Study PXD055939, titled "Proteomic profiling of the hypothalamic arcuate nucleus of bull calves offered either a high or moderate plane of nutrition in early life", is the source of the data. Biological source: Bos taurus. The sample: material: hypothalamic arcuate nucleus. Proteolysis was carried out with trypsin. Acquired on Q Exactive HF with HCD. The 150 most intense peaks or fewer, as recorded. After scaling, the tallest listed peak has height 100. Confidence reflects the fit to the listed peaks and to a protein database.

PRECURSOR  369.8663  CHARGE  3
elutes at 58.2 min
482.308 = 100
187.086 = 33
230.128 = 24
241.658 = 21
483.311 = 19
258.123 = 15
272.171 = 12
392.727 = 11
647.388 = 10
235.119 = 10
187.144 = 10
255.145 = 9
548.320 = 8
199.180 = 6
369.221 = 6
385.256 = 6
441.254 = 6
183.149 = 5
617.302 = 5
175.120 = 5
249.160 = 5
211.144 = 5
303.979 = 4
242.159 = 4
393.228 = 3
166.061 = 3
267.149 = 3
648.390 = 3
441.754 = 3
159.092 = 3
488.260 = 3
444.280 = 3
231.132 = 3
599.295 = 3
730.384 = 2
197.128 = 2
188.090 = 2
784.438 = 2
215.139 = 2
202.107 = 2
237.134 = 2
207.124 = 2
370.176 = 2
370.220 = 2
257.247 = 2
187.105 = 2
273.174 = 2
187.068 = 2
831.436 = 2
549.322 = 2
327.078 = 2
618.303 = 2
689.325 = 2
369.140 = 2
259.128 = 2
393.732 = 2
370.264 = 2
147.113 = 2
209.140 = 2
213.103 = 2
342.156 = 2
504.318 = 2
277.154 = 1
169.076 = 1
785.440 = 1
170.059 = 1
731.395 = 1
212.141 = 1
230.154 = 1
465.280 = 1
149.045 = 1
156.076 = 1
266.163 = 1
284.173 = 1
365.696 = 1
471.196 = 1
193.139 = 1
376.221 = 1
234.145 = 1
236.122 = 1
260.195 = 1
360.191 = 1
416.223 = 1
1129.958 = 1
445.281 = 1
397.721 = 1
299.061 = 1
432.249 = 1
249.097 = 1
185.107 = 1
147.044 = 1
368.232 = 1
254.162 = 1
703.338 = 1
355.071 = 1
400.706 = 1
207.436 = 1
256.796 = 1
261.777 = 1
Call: YLTLEGFHK
Match confidence: 0.90
Alternative assignments: none
Modifications: none
Elemental formula: C53H78N12O14
Calculated monoisotopic mass: 1106.5760 Da
Error: +0.9 ppm
Matched intensity: 7%
Bonds covered: 6 of 8
Protein match: HECT domain E3 ubiquitin protein ligase 4 (HECTD4, A0A3Q1MH11)
Residues: 3838-3846
Observed mass: 1106.577 Da
Order not shown by the fragments: Y1-L2, G6-F7
Peak identities: 147.113 is y1 | 284.173 is y2 | 488.260 is y4 | 617.302 is y5 | 730.384 is y6 | 365.696 is y6 2+ | 831.436 is y7 | 416.223 is y7 2+ | 277.154 is b2 | 266.163 is y2-H2O | 267.149 is y2-NH3 | 599.295 is y5-H2O | 360.191 is b3-H2O | 249.160 is a2 | 618.303 is y5 isotope